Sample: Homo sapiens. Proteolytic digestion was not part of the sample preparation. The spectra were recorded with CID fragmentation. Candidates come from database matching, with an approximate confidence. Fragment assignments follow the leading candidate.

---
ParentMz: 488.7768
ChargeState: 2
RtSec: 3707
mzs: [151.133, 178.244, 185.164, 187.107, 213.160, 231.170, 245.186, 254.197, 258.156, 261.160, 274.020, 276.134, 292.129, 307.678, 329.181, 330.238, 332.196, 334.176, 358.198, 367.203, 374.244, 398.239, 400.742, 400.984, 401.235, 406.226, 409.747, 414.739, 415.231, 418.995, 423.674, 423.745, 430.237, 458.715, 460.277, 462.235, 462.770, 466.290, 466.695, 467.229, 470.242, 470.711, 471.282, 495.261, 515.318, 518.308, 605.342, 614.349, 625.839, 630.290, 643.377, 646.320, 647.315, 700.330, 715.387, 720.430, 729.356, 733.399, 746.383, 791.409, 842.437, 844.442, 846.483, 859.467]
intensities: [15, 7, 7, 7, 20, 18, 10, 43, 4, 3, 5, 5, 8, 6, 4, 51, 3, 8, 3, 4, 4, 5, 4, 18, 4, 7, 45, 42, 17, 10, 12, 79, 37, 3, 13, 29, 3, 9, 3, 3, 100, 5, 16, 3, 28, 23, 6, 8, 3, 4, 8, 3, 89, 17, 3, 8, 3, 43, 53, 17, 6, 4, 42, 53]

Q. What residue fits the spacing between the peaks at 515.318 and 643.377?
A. The gap is 128.059, which matches glutamine (Q), residue mass 128.059.

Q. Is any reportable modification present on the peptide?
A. No, nothing to report.

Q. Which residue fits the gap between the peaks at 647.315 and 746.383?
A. A difference of 99.068 is observed; it matches valine (V), residue mass 99.068.

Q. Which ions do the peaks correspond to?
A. y2 at 231.170 | y3 at 330.238 | y5 at 515.318 | y6 at 643.377 | b3 at 334.176 | b4 at 462.235 | b6 at 647.315 | b7 at 746.383 | b8 at 859.467 | y2-H2O at 213.160 | b6-NH3 at 630.290 | b7-NH3 at 729.356 | b8-NH3 at 842.437 | int(GQVL) at 398.239

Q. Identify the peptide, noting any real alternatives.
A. GLYQGQVLV, near certain
Probably mixed in: TRFLSQLL/2 at m/z 489.29, with y2 at 245.186 | b2 at 258.156 | y4 at 460.277 | b4 at 518.308 | b5 at 605.342 | y6 at 720.430 | b6 at 733.399 | b7 at 846.483